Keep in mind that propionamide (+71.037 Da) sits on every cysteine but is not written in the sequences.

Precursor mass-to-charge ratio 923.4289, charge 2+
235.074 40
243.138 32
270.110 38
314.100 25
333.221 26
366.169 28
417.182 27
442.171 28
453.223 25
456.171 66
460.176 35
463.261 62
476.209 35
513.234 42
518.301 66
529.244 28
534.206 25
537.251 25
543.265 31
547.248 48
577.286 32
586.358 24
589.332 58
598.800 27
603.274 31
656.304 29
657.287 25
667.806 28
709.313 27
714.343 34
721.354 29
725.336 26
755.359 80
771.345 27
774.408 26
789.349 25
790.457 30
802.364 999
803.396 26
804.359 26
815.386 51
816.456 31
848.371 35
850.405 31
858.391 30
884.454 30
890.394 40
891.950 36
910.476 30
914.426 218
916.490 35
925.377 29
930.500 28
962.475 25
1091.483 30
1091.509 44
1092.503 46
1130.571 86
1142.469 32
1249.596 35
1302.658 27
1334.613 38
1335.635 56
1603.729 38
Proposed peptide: ELPGDSGVEFTHDESVK, 99%
Elemental formula: C79H120N20O31
Calculated monoisotopic mass: 1844.8428 Da
Precursor mass error: +0.2 ppm
Explained intensity: 52%
Bonds covered: 8 of 16
Protein's organism: Homo sapiens
Residues whose order the peaks leave open: E1-L2, P3-G4, S6-V8, D13-K17
Fragment annotation:
| m/z | ion |
|---|---|
| 243.138 | b2 |
| 270.110 | int(PGD) |
| 513.234 | int(PGDSGV) |
| 537.251 | y9-H2O^2 |
| 577.286 | y5 |
| 667.806 | y12^2 |
| 714.343 | y6 |
| 725.336 | y13^2 |
| 755.359 | b8 |
| 802.364 | y15^2 |
| 815.386 | y7 |
| 850.405 | y16-NH3^2 |
| 914.426 | precursor-H2O^2 |
| 962.475 | y8 |
| 1091.509 | y9 |
| 1334.613 | y12 |
| 1603.729 | y15 |

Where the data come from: Organism: Homo sapiens. Sample conditions: material: cerebral cortex; clinical group: chronic traumatic encephalopathy; extract: sarkosyl-insoluble fraction. Digestion was done with trypsin. Acquisition instrument: timsTOF Pro.